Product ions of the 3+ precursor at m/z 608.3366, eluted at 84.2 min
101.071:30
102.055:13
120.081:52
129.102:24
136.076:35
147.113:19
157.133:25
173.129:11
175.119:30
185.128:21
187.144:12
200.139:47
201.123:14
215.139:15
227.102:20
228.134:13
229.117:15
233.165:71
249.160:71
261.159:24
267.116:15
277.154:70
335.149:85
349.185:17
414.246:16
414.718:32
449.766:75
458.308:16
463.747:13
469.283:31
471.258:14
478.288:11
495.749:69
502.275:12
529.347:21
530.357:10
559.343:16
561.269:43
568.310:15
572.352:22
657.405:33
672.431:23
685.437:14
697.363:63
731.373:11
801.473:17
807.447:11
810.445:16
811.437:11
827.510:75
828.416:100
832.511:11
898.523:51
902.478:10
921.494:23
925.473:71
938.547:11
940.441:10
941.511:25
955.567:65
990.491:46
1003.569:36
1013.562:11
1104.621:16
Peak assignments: y1 +K = 147.113, y5 = 559.343, y6 +I = 672.431, y7 +E = 801.473, y8 +P = 898.523, y8++ = 449.766, b4 = 414.246, b7 +PGE = 697.363, b7++ = 349.185, b8 +L = 810.445, b9 +D = 925.473, y1-H2O = 129.102, y2-H2O = 200.139, y2-NH3 = 201.123, Imm-E = 102.055
Call: SGRLPGELDPEIVELAK [99%]
Chemical formula: C80H135N21O27; Monoisotopic mass: 1821.9836 Da; Explained intensity: 25%; Bonds covered: 8 of 16; Observed mass: 1821.988 Da; Residues the ladder does not order: S1-L4, P5-E7, V13-A16
Likely co-fragmented peptide: FIQGLQAALVR (2+), giving y1 = 175.119, b2 = 261.159, y4 = 458.308, y5 = 529.347, y6 = 657.405, y8 = 827.510, y9 = 955.567

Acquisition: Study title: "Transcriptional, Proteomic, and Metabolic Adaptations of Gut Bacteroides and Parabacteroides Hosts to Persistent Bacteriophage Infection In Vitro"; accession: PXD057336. Enzyme used for proteolysis: trypsin. Which instrument and fragmentation? Orbitrap Exploris 480 and HCD.